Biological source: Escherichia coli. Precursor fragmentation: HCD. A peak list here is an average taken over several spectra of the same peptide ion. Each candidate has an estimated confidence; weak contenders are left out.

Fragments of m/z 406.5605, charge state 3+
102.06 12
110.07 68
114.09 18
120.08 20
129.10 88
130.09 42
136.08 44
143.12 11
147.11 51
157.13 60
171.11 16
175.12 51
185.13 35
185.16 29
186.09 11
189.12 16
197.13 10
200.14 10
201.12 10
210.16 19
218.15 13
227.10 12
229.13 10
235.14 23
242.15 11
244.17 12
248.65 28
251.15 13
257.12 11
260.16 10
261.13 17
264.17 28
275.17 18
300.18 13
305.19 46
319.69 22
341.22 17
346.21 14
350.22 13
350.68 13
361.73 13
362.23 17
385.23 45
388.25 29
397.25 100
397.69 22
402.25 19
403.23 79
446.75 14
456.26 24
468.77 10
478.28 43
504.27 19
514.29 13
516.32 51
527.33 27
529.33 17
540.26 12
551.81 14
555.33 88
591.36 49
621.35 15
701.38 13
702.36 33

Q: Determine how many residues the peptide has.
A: Number of residues: 12.

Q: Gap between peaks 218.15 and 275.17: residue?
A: Subtraction gives 57.02, which matches the residue mass of glycine (G) (57.02).

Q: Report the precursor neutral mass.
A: Multiplying (m/z − 1.00728) by 3 gives a neutral mass of 1216.660 Da.

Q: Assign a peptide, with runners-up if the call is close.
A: IREGVM[Oxidation]IGAGAK - 0.99

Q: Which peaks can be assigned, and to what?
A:
m/z 147.11: y1
m/z 218.15: y2
m/z 275.17: y3
m/z 346.21: y4
m/z 403.23: y5
m/z 516.32: y6
m/z 456.26: b4
m/z 555.33: b5
m/z 702.36: b6
m/z 129.10: y1-18
m/z 130.09: y1-17
m/z 200.14: y2-18
m/z 201.12: y2-17
m/z 527.33: a5
m/z 385.23: parent-64^3+
m/z 186.09: GAG internal
m/z 242.15: IGA internal
m/z 257.12: GAGA internal
m/z 102.06: immonium E

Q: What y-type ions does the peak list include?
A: y1, y2, y3, y4, y5 and y6.

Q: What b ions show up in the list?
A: b4, b5 and b6.

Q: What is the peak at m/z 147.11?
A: m/z 147.11 corresponds to y1, i.e. the last residue (K), charge 1+.

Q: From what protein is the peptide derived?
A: Serine acetyltransferase (cysE, P0A9D4), residues 196 to 207.